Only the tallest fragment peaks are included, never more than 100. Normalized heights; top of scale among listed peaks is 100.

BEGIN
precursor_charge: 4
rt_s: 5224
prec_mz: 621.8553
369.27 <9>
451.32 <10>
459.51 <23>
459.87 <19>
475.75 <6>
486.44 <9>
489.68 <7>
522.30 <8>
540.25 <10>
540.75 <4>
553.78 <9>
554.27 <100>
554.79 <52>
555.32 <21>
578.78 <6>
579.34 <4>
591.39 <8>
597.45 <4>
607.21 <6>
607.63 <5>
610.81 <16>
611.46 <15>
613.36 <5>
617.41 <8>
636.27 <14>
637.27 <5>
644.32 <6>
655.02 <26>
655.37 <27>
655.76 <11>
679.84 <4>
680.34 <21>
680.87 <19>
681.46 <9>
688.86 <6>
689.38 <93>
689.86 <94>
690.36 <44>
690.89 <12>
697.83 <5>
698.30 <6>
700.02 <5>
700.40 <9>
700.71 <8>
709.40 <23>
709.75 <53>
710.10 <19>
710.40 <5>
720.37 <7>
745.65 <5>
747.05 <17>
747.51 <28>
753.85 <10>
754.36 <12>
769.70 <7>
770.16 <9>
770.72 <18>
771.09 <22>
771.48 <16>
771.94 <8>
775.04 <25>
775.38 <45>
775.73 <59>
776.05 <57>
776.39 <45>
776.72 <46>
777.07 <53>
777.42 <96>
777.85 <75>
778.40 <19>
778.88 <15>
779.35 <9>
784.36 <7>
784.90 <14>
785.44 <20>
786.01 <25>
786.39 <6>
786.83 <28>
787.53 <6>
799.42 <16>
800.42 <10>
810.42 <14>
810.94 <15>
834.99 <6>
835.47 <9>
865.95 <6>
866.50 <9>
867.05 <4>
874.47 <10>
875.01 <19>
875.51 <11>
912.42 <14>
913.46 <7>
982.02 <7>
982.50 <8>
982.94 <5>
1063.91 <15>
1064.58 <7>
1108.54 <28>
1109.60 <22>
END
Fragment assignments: 522.30 (y4), 636.27 (y5 +N), 799.42 (y6 +Y), 912.42 (y7 +L), 1108.54 (y9 +PV), 554.79 (y9++), 689.86 (y11++ +LR), 753.85 (y12++ +E), 810.42 (y13++ +L), 874.47 (y14++ +Q), 369.27 (b3++ +[TMTpro]-RFE), 554.27 (b6++ +QLE), 610.81 (b7++ +L), 688.86 (b8++ +R), 982.02 (b13++), 1063.91 (b14++ +Y), 709.75 (b14+++), 591.39 (b2-NH3), 720.37 (b3-NH3), 637.27 (y5 13C), 800.42 (y6 13C), 913.46 (y7 13C), 1109.60 (y9 13C)
Top hit: [TMTpro]-RFEQLELRPVLYNYLAR
Probability correct: 99%
Lower-ranked matches: none
Mods: a TMTpro tag on the N-terminus
Calculated monoisotopic mass: 2483.3974 Da
Bonds covered: 11 of 16
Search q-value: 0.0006
Neutral mass: 2483.392 Da

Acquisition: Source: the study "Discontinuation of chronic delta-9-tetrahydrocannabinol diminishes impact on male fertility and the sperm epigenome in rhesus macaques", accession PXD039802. The sample originates from Macaca mulatta. Proteins were subjected to digestion with trypsin. The peptides were measured on Orbitrap Fusion. Expect fragment mass errors of up to 0.5 m/z.